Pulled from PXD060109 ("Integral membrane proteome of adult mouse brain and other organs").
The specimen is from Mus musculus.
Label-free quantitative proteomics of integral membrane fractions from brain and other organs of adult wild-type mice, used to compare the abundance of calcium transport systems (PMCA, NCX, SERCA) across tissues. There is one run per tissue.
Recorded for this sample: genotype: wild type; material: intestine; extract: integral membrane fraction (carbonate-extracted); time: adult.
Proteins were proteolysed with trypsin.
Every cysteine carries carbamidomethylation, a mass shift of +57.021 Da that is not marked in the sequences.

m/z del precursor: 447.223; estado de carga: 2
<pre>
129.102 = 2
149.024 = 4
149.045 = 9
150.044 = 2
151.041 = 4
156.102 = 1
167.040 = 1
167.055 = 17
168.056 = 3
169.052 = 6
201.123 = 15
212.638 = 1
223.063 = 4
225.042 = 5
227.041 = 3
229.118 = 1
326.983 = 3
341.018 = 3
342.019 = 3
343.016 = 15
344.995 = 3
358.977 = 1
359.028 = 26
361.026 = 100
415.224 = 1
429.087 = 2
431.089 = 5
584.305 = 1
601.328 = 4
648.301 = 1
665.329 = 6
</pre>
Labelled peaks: 665.329 = y(5), 229.118 = b(2) +DI, 129.102 = y(1)-H2O, 601.328 = y(5)-CH4SO, 648.301 = y(5)-NH3, 201.123 = a(2), 415.224 = p-CH4SO++
Peptide: DINEM(+15.99)KK (weak)